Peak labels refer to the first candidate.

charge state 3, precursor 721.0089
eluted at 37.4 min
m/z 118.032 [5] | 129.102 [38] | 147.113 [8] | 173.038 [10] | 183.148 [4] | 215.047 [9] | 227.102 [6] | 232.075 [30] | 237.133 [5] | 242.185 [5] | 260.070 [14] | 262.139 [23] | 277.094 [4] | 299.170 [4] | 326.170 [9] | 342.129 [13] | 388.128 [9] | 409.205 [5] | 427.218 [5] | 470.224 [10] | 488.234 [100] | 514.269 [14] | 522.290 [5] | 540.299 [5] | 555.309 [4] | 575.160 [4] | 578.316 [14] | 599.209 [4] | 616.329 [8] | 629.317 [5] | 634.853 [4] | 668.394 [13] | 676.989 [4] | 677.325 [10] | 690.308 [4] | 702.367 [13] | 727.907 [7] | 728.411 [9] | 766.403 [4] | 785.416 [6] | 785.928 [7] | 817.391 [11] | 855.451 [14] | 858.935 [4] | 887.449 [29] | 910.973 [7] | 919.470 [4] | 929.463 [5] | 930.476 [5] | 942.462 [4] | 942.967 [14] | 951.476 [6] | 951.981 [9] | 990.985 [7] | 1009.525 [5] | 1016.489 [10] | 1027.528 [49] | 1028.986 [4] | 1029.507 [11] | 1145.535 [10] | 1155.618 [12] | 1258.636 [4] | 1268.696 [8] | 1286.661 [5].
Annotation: 129.102 (y1-18); 147.113 (y1); 227.102 (internal PE); 242.185 (internal IK); 262.139 (y2); 326.170 (internal PLD); 342.129 (internal PED); 427.218 (internal PLDT); 470.224 (y4-18); 488.234 (y4); 514.269 (y9^2+); 540.299 (internal PLDTI); 575.160 (b5-17); 578.316 (y10^2+); 634.853 (y11^2+); 702.367 (y6); 727.907 (y13^2+); 728.411 (y13^2+ iso1); 785.416 (y14^2+); 817.391 (y7); 930.476 (y8); 1009.525 (y9-18); 1027.528 (y9); 1155.618 (y10); 1268.696 (y11)
Candidate sequences:
1. N[Deamidated]C[Carbamidomethyl]QGMDSVIKPLDTIPEDK, probability 0.70
2. NC[Carbamidomethyl]Q[Deamidated]GMDSVIKPLDTIPEDK, probability 0.30
The peaks do not settle the modification site.
Source protein: Cyclin-dependent kinase 14 (CDK14, O94921)

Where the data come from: The analysed material came from Homo sapiens. The peptides result from digestion with trypsin. Ion dissociation was performed by HCD.